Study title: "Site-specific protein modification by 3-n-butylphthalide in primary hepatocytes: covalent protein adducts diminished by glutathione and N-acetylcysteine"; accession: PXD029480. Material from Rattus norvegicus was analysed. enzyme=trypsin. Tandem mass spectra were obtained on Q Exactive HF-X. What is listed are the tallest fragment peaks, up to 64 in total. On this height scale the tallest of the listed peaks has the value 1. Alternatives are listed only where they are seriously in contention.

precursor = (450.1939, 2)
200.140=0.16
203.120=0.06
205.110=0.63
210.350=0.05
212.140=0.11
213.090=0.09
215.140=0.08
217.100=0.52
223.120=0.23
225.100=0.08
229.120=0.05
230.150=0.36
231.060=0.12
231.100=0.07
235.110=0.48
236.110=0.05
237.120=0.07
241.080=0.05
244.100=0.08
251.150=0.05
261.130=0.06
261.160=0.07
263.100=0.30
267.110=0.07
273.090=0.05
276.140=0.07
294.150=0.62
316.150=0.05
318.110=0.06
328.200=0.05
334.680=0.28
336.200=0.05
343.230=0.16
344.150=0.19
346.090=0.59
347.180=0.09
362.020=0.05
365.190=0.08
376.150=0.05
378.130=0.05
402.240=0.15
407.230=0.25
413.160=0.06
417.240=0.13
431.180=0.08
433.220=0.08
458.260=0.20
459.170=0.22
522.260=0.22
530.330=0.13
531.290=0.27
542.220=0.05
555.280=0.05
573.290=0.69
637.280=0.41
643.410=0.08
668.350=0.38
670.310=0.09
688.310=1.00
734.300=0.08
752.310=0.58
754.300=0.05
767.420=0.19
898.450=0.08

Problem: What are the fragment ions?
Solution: 294.150 (y2 +M[Oxidation]K) | 407.230 (y3 +L) | 522.260 (y4 +D) | 637.280 (y5 +D) | 752.310 (y6 +D) | 263.100 (b2 +FD) | 378.130 (b3 +D) | 230.150 (y2-CH4SO) | 343.230 (y3-CH4SO) | 458.260 (y4-CH4SO) | 688.310 (y6-CH4SO) | 734.300 (y6-H2O) | 235.110 (a2) | 376.150 (DLM[Oxidation] internal) | 459.170 (DDDL internal)

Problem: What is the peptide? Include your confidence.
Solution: FDDDLM[Oxidation]K
Chance of being right: 0.99

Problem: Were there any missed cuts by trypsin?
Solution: No, none.

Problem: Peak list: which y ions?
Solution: y2, y3, y4, y5 and y6.